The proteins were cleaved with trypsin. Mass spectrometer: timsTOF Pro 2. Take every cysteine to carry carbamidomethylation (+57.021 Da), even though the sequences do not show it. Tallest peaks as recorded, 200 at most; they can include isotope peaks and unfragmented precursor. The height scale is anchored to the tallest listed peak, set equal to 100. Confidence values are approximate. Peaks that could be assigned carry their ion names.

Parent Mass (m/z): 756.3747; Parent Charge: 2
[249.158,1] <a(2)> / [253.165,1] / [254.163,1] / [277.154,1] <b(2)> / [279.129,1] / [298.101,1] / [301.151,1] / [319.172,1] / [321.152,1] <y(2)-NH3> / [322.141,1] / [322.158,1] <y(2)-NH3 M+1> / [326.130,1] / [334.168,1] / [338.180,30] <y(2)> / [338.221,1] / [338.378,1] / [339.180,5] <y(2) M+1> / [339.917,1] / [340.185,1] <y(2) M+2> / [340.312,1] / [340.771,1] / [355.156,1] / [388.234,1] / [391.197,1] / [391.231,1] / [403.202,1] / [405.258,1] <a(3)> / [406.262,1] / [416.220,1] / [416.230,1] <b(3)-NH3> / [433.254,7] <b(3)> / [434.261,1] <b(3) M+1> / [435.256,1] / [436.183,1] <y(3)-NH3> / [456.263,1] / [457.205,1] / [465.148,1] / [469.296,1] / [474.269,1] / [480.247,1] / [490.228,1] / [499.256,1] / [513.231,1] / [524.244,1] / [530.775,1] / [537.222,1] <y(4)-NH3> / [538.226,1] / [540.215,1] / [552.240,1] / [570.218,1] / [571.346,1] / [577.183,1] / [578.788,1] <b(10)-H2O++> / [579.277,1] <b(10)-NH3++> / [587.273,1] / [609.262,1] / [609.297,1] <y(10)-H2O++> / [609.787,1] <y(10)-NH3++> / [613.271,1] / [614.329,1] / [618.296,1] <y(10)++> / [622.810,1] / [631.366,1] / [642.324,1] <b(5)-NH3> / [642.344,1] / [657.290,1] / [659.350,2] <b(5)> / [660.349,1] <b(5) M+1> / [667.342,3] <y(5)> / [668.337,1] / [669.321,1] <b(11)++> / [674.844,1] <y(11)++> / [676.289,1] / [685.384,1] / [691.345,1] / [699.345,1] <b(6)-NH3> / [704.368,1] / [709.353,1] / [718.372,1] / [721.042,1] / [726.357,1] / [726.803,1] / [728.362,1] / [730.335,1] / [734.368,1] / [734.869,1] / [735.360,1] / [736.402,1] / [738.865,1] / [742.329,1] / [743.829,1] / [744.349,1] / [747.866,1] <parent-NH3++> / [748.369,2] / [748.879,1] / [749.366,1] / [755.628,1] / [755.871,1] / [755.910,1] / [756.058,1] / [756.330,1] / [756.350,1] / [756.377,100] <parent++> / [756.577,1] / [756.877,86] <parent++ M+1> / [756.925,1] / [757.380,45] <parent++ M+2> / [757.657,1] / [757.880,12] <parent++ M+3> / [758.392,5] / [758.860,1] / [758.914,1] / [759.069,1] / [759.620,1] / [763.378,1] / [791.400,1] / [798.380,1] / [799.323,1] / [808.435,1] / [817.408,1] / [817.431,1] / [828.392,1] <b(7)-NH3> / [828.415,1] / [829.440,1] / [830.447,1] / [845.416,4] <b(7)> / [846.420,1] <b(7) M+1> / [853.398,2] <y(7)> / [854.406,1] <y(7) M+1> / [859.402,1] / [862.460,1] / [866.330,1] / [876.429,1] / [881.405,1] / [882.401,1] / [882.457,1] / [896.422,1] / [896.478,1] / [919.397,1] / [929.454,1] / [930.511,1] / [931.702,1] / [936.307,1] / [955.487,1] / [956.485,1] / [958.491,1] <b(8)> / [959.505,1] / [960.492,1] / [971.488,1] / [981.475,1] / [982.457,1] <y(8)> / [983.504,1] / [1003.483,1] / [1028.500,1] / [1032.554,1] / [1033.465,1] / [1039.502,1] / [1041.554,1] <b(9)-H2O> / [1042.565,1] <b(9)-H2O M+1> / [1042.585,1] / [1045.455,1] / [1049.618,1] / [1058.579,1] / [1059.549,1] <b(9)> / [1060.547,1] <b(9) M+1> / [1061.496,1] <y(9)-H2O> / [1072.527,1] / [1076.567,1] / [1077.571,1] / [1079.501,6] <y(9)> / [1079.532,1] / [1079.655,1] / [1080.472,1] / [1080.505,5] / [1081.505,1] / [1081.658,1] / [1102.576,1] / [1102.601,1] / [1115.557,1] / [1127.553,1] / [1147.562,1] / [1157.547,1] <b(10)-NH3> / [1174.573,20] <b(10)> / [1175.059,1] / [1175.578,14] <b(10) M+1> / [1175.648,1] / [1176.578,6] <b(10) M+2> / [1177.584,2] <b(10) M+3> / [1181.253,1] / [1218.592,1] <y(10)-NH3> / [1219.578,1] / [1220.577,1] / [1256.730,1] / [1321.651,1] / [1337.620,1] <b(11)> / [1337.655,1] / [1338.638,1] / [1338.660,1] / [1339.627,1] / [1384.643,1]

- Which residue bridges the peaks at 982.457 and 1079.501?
  The residue matching the gap of 97.044 is proline (P), residue mass 97.053.

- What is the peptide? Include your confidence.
  YIRPEGEITDYR, firm